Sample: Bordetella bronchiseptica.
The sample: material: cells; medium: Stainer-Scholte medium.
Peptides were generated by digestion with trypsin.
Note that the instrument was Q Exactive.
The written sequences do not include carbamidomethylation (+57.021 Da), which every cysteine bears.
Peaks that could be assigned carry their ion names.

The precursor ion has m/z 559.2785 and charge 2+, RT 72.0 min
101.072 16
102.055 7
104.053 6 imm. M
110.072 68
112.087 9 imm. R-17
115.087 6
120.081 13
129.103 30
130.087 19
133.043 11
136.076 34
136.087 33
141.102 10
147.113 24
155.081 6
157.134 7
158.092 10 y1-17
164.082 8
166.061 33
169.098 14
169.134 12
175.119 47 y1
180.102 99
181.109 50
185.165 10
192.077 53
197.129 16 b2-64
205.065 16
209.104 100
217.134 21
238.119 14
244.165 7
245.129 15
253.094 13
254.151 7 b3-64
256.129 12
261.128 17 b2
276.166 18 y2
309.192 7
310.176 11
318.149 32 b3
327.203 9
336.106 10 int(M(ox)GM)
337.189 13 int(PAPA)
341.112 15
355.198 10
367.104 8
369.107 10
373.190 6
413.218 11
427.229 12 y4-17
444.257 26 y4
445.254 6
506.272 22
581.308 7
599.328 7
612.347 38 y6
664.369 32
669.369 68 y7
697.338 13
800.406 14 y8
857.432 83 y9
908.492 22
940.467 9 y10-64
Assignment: IM(ox)GMGPAPATR - firm
Chemical formula: C46H80N14O14S2; Monoisotopic mass: 1116.5420 Da; Intensity explained: 31%; Bonds covered: 7 of 10; Protein match: Beta-ketoadipyl-CoA thiolase (pcaF, A0ABR4RCN1); Protein's organism: Bordetella bronchiseptica; Precursor neutral mass: 1116.542 Da; Order not shown by the fragments: I1-M2, P6-A7, P8-A9